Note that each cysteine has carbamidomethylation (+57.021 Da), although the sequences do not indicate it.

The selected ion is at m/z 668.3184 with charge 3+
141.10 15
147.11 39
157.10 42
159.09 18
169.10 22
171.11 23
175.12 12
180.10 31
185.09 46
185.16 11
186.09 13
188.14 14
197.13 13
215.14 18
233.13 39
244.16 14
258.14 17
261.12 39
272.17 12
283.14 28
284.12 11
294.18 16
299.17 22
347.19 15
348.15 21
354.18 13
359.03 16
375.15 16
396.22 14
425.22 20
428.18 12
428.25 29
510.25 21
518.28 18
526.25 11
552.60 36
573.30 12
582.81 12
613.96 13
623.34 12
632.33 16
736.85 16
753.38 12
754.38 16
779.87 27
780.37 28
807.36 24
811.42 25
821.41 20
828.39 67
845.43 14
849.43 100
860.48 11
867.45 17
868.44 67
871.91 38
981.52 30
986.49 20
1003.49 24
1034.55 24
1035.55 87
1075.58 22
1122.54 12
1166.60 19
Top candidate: YPSPSQDELHPEIYAEK (near certain, 99%)
Molecular formula: C90H131N21O31
Precursor mass error: +0.7 ppm
Matched intensity: 36%
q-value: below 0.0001
Assignments: y1 = 147.11 | y3 = 347.19 | y4 = 510.25 | y5 = 623.34 | y7 = 849.43 | y7²⁺ = 425.22 | y8 = 986.49 | y13²⁺ = 779.87 | y14²⁺ = 828.39 | y14³⁺ = 552.60 | y15²⁺ = 871.91 | y16³⁺ = 613.96 | b2 = 261.12 | b3 = 348.15 | y2-H2O = 258.14 | a2 = 233.13 | int PSQD = 428.18 | y13²⁺ isotope = 780.37
Further peaks fit a co-eluting peptide: LGQPAINIYTDK [z=2] - b2 = 171.11 | b3 = 299.17 | b4 = 396.22 | y4 = 526.25 | y6 = 753.38 | y9 = 1034.55

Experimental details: The biological source of the sample is Sparus aurata. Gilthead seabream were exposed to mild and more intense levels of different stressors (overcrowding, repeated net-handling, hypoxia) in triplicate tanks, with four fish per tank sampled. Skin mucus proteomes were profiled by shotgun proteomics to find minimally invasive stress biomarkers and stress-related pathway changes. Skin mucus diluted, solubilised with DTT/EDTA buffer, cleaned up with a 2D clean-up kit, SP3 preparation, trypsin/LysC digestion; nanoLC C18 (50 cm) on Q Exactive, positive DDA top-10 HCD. Sample conditions: material: skin mucus; treatment: repeated net-handling. Digest: trypsin. Acquisition instrument: Q Exactive.